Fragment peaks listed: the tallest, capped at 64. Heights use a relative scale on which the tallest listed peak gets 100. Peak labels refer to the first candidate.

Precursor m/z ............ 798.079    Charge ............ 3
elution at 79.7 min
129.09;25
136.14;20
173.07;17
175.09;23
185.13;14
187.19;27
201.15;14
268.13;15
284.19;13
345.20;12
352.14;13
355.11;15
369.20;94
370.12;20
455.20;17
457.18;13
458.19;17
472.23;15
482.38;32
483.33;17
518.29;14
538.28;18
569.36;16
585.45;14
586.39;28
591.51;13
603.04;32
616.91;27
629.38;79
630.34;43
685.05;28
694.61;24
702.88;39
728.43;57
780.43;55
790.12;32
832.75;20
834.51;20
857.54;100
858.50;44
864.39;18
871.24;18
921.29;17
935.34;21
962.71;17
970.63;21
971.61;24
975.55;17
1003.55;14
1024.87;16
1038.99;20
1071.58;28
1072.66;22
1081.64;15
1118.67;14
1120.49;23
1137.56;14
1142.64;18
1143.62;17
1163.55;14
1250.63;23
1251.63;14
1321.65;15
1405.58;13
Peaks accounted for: y(1) +R at 175.09, y(3) +PP at 369.20, y(3)²⁺ at 185.13, y(4) +L at 482.38, y(5) +F at 629.38, y(6) +V at 728.43, y(7) +E at 857.54, y(8) +I at 970.63, y(9) +T at 1071.58, y(10) +A at 1142.64, b(11) at 1137.56, b(11)²⁺ at 569.36, b(12) +I at 1250.63, b(13) +A at 1321.65, b(11)-NH3 at 1120.49, b(12)-H2O²⁺ at 616.91, b(14)-H2O²⁺ at 702.88, b(19)-H2O²⁺ at 1003.55, imm(Y) at 136.14, y(3) isotope at 370.12, y(5) isotope at 630.34, y(7) isotope at 858.50, y(9) isotope at 1072.66, b(12) isotope at 1251.63
Proposed sequence: GTGNDNYRTTGIATIEVFLPPR
Confidence: 0.99
Alternative assignments: none
Calculated monoisotopic mass: 2391.2183 Da
Bond coverage: 10 of 21
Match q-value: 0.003
Protein: NEDD8 ultimate buster 1 (NUB1, Q9Y5A7)
Organism: Homo sapiens
Neutral mass: 2391.215 Da
Residues whose order the peaks leave open: G1-G11

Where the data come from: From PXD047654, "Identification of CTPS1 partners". The biological source of the sample is Homo sapiens. Conditions of this sample: strain: HEK293T; material: cells; extract: GFP-Trap immunoprecipitate, on-bead tryptic digest. Protease for the digest: trypsin. Data were collected with HCD fragmentation on Orbitrap Fusion. MS2 resolution: low (0.5 m/z tolerance).